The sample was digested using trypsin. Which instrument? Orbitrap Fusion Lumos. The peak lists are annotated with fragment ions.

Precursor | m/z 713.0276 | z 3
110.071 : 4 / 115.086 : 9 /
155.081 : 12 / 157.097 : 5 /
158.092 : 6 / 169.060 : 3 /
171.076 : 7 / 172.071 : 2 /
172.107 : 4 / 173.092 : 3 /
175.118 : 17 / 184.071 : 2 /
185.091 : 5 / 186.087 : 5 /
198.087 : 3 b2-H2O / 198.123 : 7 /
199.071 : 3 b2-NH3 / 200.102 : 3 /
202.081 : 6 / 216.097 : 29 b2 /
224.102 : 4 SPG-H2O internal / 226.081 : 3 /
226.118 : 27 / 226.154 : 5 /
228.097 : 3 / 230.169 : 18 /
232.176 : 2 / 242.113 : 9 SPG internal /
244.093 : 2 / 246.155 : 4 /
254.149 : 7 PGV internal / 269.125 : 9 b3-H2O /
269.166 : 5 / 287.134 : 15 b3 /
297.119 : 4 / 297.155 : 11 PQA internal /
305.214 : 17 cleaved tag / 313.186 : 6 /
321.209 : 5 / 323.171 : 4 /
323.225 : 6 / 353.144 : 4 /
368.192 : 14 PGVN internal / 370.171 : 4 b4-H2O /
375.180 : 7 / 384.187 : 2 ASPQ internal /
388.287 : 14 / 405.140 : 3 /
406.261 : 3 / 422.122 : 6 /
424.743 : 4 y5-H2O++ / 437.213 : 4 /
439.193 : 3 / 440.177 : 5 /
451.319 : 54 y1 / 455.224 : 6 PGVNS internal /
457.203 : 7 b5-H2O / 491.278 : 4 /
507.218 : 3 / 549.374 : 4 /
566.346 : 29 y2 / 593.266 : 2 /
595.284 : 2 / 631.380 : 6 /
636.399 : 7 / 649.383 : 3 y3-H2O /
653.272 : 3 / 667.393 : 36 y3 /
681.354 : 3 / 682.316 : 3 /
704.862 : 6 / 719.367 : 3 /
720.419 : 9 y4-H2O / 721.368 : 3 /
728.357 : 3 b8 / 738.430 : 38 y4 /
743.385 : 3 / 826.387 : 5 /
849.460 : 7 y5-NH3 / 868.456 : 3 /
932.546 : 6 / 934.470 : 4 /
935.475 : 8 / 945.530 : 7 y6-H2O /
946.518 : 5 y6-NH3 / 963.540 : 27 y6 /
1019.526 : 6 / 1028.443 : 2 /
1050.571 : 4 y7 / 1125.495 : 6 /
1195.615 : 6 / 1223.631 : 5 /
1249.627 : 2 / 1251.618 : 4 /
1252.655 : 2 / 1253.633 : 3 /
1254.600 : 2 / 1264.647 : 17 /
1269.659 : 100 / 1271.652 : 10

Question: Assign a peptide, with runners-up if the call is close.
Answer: {"TNATSPGVNSSASPQATDK[TMTpro]": "firm"}